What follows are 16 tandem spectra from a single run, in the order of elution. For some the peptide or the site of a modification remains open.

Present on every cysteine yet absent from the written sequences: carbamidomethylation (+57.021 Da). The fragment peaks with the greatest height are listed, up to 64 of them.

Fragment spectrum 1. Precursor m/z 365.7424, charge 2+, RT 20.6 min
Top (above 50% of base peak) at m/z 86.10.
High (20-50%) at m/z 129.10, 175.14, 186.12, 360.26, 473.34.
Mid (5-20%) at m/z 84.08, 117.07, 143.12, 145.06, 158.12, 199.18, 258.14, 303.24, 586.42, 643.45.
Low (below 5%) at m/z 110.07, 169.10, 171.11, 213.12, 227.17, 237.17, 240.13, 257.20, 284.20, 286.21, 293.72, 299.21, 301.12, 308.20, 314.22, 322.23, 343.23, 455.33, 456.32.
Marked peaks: K-NH3 immonium (84.08); L/I immonium (86.10); a2 (117.07); int. GL-CO (143.12); b2 (145.06); y1-NH3 (158.12); int. GL (171.11); y1 (175.14); int. GK (186.12); int. LI-CO (199.18); int. LI (227.17); y4++ (237.17); b3-H2O (240.13); b3 (258.14); int. GLI (284.20); y2-NH3 (286.21); y5++ (293.72); int. IGK (299.21); y2 (303.24); y6++ (322.23); y3-NH3 (343.23); y3 (360.26); y4-H2O (455.33); y4-NH3 (456.32); y4 (473.34); y5 (586.42); y6 (643.45)
Peptide call: SGLIGKK(+28.03) 80%; else SGLIGK(+28.03)K 5%
The fragments leave the site open.

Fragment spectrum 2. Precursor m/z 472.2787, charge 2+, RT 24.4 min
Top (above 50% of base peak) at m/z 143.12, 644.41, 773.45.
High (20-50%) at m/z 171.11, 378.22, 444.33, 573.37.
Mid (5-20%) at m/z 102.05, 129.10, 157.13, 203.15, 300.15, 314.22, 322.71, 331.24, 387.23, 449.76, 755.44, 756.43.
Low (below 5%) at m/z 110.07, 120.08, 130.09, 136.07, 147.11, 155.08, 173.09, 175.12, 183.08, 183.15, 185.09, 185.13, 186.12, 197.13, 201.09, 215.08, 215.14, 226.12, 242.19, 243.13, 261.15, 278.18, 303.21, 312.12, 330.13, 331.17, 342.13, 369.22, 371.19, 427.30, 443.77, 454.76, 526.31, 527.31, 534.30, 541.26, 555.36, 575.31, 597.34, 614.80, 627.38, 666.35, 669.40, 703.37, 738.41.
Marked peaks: E immonium (102.05); a2 (143.12); b2 (171.11); int. EA-CO (173.09); int. EA-H2O (183.08); y1-NH3 (186.12); int. EA (201.09); y1 (203.15); int. IE-CO (215.14); int. IK (242.19); int. IE (243.13); y4-H2O++ (278.18); b3 (300.15); int. EAE-H2O (312.12); y2-NH3 (314.22); y5++ (322.71); int. EAE (330.13); y2 (331.24); b4 (371.19); y6-H2O++ (378.22); y6++ (387.23); y3-NH3 (427.30); y7++ (443.77); y3 (444.33); y4-H2O (555.36); y4 (573.37); y5-NH3 (627.38); y5 (644.41); y6-H2O (755.44); y6 (773.45)
Peptide call: GIEAEIKR(+28.03) 65%; else GIEAEIK(+28.03)R 25%
The fragments leave the site open.

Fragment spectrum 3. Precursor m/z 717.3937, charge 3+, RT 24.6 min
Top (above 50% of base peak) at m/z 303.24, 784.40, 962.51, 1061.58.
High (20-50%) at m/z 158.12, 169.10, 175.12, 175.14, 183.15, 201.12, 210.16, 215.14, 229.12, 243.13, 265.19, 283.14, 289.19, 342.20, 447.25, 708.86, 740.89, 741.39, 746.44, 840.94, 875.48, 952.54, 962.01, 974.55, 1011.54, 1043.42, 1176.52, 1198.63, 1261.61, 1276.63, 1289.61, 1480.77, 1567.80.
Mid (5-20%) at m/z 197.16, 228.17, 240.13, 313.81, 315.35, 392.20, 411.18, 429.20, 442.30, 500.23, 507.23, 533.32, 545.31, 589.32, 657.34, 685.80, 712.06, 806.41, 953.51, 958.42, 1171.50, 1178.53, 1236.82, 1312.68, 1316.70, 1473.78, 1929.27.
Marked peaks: y1-NH3 (158.12); int. PA (169.10); y1 (175.14); int. LS (201.12); b2-H2O (210.16); int. EI-CO (215.14); b2 (228.17); int. VE (229.12); int. EI (243.13); int. PAN (283.14); y2 (303.24); int. VEI (342.20); int. PANHS (507.23); y4 (533.32); b10++ (545.31); y13++ (740.89); y13++ isotope (741.39); y6 (746.44); y14++ (784.40); y15++ (840.94); y7 (875.48); b9 (952.54); y17++ (962.01); y17++ isotope (962.51); y8 (974.55); y18++ (1011.54); y9 (1061.58); y10 (1198.63); y11 (1312.68); y13 (1480.77); y14 (1567.80)
Peptide call: KVEILSPANHSVEVNTEKK(+28.03) 85%; else none of these 15%
Elemental formula: C94H160N26O31

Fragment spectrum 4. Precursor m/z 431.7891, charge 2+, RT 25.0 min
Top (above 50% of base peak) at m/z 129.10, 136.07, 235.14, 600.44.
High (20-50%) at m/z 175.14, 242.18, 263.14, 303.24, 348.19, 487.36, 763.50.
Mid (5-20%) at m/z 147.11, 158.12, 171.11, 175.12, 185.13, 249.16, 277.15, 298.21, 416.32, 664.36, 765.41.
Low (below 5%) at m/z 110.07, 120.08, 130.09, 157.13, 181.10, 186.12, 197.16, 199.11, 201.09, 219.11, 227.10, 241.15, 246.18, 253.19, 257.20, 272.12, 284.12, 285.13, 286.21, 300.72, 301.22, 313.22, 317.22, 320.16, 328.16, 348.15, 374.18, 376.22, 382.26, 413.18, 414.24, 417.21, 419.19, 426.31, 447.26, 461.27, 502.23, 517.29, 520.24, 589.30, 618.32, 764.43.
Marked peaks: y1-H2O (129.10); y1-NH3 (130.09); Y immonium (136.07); y1 (147.11); int. IA-CO (157.13); int. IA (185.13); a2 (235.14); int. YI-CO (249.16); b2 (263.14); int. YI (277.15); y2-NH3 (286.21); int. IAL (298.21); y5++ (300.72); y2 (303.24); int. YIA (348.19); b3 (376.22); y6++ (382.26); y3 (416.32); b4 (447.26); int. YIAL (461.27); y4 (487.36); y5 (600.44); y6 (763.50)
Peptide call: VYIALK(+28.03)K 80%; else VYIALKK(+28.03) 10%
The fragments leave the site open.

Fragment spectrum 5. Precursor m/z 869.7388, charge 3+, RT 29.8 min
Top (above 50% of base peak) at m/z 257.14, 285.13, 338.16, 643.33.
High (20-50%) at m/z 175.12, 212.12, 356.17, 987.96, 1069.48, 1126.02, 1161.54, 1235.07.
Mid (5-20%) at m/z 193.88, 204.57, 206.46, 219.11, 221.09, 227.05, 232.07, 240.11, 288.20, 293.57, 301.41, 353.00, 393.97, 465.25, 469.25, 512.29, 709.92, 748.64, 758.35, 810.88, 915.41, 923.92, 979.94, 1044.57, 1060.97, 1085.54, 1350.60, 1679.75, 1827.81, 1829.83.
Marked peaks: y1 (175.12); int. FA (219.11); int. YG (221.09); a2 (257.14); b2 (285.13); y2 (288.20); b3-H2O (338.16); b3 (356.17); b4 (469.25); y4 (512.29); y5 (643.33); y6 (758.35); y14++ (810.88); y16-NH3++ (915.41); y16++ (923.92); y18++ (987.96); y19-NH3++ (1060.97); y19++ (1069.48); y20++ (1126.02); y21++ (1161.54); y22++ (1235.07); y11 (1350.60)
Peptide call: HFALYGAPEGGRDYNTVDMSHIR selected as M+1 99%
Elemental formula: C114H168N34O35S

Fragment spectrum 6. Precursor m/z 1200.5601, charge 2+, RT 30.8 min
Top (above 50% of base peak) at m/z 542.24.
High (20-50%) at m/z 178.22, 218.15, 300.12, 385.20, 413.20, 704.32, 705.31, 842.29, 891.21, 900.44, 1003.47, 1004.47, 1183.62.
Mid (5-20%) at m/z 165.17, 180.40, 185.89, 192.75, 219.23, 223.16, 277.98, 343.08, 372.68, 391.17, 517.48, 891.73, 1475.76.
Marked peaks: y2 (218.15); b3 (300.12); a4 (385.20); b4 (413.20); b5 (542.24); y7 (704.32); b6 (705.31); y9 (900.44); b9 (1003.47); b9 isotope (1004.47)
Peptide call: (+26.02)-ASDIEYINAHATSTPVGDANEAK 40%; else none of these 60%

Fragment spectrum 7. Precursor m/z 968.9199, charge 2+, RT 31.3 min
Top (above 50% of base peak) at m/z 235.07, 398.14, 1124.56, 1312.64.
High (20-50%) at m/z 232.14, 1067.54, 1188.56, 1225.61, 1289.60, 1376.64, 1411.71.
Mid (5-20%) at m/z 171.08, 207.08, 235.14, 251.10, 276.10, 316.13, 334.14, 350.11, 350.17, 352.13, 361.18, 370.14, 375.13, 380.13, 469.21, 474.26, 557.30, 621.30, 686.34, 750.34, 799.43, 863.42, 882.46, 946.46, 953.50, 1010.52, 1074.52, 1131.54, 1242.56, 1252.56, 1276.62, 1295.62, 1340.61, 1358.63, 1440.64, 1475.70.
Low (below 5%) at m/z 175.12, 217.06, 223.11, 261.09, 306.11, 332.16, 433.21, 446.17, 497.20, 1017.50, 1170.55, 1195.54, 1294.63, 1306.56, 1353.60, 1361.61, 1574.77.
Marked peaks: b2-CH4SO (171.08); y1 (175.12); a2 (207.08); b2-H2O (217.06); y2 (232.14); b2 (235.07); int. SYV-H2O (332.16); b3-CH4SO (334.14); int. SYV (350.17); y3 (361.18); a3 (370.14); b3-H2O (380.13); b3 (398.14); b4-CH4SO (433.21); a4 (469.21); y4 (474.26); b4 (497.20); y11 (1195.54); y12 (1252.56); y13 (1353.60); y14 (1440.64)
Peptide call: M(+15.99)SYVSTGGGAM(+31.99)LEMLEGR 60%; else M(+15.99)SYVSTGGGAMLEM(+31.99)LEGR 25%
The fragments leave the site open.

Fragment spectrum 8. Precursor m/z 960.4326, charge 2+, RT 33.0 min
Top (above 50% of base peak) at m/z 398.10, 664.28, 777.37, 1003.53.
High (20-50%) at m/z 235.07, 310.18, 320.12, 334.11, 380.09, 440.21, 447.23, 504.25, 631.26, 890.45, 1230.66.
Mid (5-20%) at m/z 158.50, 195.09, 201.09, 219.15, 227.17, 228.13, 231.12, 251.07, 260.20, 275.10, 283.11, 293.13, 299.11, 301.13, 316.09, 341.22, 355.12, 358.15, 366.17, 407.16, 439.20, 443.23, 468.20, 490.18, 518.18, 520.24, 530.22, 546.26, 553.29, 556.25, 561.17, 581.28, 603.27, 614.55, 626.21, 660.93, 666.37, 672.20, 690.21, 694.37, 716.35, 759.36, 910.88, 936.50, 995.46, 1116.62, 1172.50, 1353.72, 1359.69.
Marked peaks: int. GH (195.09); int. II (227.17); int. NI (228.13); b2 (235.07); int. SM(+31.99) (251.07); int. HY (301.13); y2 (310.18); b3-CH4SO (334.11); int. NII (341.22); int. CGH (355.12); int. GHY (358.15); b3-H2O (380.09); b3 (398.10); int. YEN (407.16); y3 (447.23); int. LCGH (468.20); y4 (504.25); int. CGHY (518.18); int. YENI (520.24); b4 (561.17); b5-CH4SO (626.21); y5 (664.28); b5-H2O (672.20); b5 (690.21); y6 (777.37); y7 (890.45); y8 (1003.53); y9 (1116.62); y10 (1230.66); y11 (1359.69)
Peptide call: M(+15.99)SM(+31.99)YENIIILCGHYK 90%
Elemental formula: C83H130N20O26S3

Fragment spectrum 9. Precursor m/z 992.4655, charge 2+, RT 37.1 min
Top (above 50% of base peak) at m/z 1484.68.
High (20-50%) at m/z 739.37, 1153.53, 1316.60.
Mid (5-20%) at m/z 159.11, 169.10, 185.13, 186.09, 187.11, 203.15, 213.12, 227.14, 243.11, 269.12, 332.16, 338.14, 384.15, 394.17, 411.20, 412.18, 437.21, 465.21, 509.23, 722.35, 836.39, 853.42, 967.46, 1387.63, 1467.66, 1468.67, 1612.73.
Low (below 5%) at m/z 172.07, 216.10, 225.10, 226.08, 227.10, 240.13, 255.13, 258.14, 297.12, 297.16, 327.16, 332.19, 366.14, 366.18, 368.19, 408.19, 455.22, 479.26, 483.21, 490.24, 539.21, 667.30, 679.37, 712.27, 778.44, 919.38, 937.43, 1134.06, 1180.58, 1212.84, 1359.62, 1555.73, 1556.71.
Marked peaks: a2 (159.11); b2-H2O (169.10); int. NG (172.07); int. AN (186.09); b2 (187.11); y1 (203.15); b3-H2O (240.13); int. ANG (243.11); b3 (258.14); int. GAPA (297.16); int. PAY (332.16); y2 (332.19); int. PYF (408.19); b5-H2O (411.20); b5-NH3 (412.18); y3 (479.26); b6-NH3 (483.21); y5-NH3 (722.35); y5 (739.37); y6-NH3 (836.39); y6 (853.42); y7 (967.46); y8 (1153.53); y9 (1316.60); y10 (1387.63); y11-NH3 (1467.66); y11-NH3 isotope (1468.67); y11 (1484.68); y12 (1555.73); y13 (1612.73)
Peptide call: SVANGAPAYWNNPYFER(+28.03) 90%
Elemental formula: C92H126N24O26

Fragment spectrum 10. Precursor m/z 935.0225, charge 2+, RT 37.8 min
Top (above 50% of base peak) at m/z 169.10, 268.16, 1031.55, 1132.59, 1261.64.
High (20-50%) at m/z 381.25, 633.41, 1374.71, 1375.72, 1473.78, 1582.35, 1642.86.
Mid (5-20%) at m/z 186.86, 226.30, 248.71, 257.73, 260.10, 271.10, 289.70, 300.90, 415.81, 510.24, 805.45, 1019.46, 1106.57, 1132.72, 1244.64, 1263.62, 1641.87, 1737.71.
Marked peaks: int. PA (169.10); int. VPA (268.16); int. PAVI (381.25); y5 (633.41); y7 (805.45); y9 (1031.55); y10 (1132.59); y11 (1261.64); y12 (1374.71); y12 isotope (1375.72); y13 (1473.78); y15 (1641.87); y15 isotope (1642.86)
Peptide call: KVPAVIETPEGDFIGIR(+28.03) 85%; else none of these 15%
Elemental formula: C86H141N21O25

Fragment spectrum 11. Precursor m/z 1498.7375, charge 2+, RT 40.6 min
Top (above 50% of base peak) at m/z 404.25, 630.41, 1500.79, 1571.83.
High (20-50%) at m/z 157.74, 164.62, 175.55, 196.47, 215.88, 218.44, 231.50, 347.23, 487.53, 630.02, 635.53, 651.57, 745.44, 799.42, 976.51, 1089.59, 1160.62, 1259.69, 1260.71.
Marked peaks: y3 (347.23); y4 (404.25); y6 (630.41); y7 (745.44); y9 (976.51); y10 (1089.59); y11 (1160.62); y12 (1259.69)
Peptide call: SGFGAGM(+15.99)TELGQKNENVVALCADLIGSLK selected as M+1 90%
Elemental formula: C127H211N35O44S2

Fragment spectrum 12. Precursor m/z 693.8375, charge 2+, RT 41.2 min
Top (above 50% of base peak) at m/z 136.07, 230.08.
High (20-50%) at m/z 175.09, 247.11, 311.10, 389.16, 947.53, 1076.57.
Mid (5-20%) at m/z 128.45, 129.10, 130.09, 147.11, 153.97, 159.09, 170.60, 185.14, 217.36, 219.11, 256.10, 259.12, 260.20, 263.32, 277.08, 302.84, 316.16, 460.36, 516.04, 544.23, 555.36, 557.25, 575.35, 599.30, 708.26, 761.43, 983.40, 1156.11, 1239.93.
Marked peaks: y1-H2O (129.10); y1-NH3 (130.09); Y immonium (136.07); y1 (147.11); W immonium (159.09); b2-CH4SO (247.11); y2 (260.20); b2 (311.10); y4 (575.35); y5 (761.43); y7 (947.53); y8 (1076.57)
Peptide call: YM(+15.99)ESVWW(+15.99)LLK 70%; else none of these 30%

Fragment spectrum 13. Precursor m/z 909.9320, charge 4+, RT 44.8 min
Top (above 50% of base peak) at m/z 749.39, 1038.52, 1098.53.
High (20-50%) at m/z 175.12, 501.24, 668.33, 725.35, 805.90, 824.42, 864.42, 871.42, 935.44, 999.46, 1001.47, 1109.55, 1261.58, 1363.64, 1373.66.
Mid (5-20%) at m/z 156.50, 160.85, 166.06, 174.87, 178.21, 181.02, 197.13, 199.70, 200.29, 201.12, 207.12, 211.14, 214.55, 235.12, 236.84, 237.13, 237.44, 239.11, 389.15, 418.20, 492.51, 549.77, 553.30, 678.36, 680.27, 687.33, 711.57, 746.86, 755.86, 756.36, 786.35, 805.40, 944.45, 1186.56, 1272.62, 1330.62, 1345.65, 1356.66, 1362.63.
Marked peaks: y1 (175.12); int. PH-CO (207.12); int. PH (235.12); int. HV (237.13); int. TH (239.11); int. MEQ (389.15); y3 (418.20); y8++ (501.24); y9++ (549.77); y5 (678.36); y6 (749.39); b13++ (756.36); b14++ (805.90); y7 (864.42); b15++ (871.42); y8 (1001.47); y9 (1098.53); y10 (1261.58); b12-H2O (1356.66); y11 (1362.63)
Peptide call: (+27.99)-RQIENGVVDAYTHVMEQYLTYPHDAFLQDR 35%; else none of these 65%

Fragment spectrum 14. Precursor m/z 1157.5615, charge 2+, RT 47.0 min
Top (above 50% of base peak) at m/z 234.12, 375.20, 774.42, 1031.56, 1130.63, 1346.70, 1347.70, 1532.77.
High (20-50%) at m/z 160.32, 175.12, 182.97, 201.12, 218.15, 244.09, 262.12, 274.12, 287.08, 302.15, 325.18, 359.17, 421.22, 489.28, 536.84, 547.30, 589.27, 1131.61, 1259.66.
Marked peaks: y1 (175.12); int. LS (201.12); a2 (234.12); b2 (262.12); int. WS (274.12); b3 (375.20); y4 (547.30); y6 (774.42); y9 (1031.56); y10 (1130.63); y11 (1259.66); y12 (1346.70); y12 isotope (1347.70); y13 (1532.77)
Peptide call: NFLSTSMWSEVSAVQVVSWR selected as M+1 99%
Elemental formula: C104H157N27O31S

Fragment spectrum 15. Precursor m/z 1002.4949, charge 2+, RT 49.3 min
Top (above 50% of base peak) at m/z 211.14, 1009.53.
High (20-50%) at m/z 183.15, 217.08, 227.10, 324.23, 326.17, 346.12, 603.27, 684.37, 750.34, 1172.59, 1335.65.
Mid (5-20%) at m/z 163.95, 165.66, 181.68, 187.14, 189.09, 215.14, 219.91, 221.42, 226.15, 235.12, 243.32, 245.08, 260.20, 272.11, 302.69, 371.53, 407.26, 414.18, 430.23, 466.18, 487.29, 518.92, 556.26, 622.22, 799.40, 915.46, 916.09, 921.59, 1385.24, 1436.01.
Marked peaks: a2 (189.09); b2 (217.08); y2 (260.20); int. PLL (324.23); int. PLD (326.17); b3 (346.12); y3 (407.26); int. PLLY (487.29); b5 (556.26); int. PLDSW(+3.99) (603.27); y5 (684.37); int. PLDSW(+3.99)F (750.34); y6 (799.40); y8 (1009.53); y9 (1172.59); y10 (1335.65)
Peptide call: TDEPLLYYPLDSW(+3.99)FIK 90%
Elemental formula: C97H138N18O28

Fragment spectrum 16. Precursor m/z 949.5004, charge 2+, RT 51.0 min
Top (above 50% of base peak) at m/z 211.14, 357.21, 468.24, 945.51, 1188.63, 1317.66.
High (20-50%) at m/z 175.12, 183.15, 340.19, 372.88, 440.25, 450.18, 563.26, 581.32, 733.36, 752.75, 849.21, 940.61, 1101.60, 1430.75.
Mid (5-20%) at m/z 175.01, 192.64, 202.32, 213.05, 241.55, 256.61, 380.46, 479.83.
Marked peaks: y1 (175.12); a2 (183.15); b2 (211.14); b3 (340.19); int. SGVI (357.21); a4 (440.25); y3 (450.18); b4 (468.24); y4 (563.26); b5 (581.32); y6 (733.36); y8 (945.51); y10 (1101.60); y11 (1188.63); y12 (1317.66); y13 (1430.75)
Peptide call: (+26.02)-IAEQLESGVIVAVICDR 85%; else none of these 15%

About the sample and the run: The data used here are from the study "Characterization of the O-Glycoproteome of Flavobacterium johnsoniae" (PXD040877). Species: Flavobacterium johnsoniae UW101. Conditions of this sample: strain: UW101; material: soluble fraction; extract: SDS-PAGE gel bands, trypsin digest. Digested with trypsin. Acquired on Orbitrap Fusion Lumos.